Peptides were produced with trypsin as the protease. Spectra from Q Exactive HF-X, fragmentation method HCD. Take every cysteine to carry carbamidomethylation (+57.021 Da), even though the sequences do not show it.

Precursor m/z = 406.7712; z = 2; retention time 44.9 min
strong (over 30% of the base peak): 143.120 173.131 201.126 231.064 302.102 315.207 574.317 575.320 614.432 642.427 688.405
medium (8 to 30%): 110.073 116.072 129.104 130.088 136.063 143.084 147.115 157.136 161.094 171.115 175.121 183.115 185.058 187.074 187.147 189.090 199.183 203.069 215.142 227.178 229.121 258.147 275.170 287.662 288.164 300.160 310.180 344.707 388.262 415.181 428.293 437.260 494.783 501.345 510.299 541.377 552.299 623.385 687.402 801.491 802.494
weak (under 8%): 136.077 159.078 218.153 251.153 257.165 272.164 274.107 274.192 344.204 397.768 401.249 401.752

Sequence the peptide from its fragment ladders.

For precursor m/z 406.7712 and charge 2+: neutral mass 811.528 Da.

y ladder (C-terminus first), start = water + proton (19.018):
y1 147.115: +128.097 = K
y2 218.153: +71.038 = A
y3 315.207: +97.054 = P
y4 428.293: +113.086 = L/I
y5 541.377: +113.084 = L/I
y6 642.427: +101.050 = T
MH+ minus the last y ion: 170.11 = a gap that may be A + V, or G + L/I (this step gives no order)

b-ion series, N-terminus onward, starting at 1.007 (a proton):
b2 171.115: +170.108 = a gap that may be A + V, or G + L/I (this step gives no order)
b3 272.164: +101.049 = T

These singly charged ions give only part of the sequence: {170.108}TLLPAK. Each L may be isoleucine.

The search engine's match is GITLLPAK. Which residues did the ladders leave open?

170.108 Da is GI, whose residues add up to 170.106.
The peptide's calculated mass is 811.517 Da.

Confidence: firm, 99%
Marked peaks: 147.115 y1 +K | 218.153 y2 +A | 315.207 y3 +P | 428.293 y4 +L | 541.377 y5 +L | 642.427 y6 +T | 171.115 b2 +GI | 272.164 b3 +T | 129.104 y1-H2O | 130.088 y1-NH3 | 201.126 y2-NH3 | 143.120 a2 | 397.768 p-H2O^2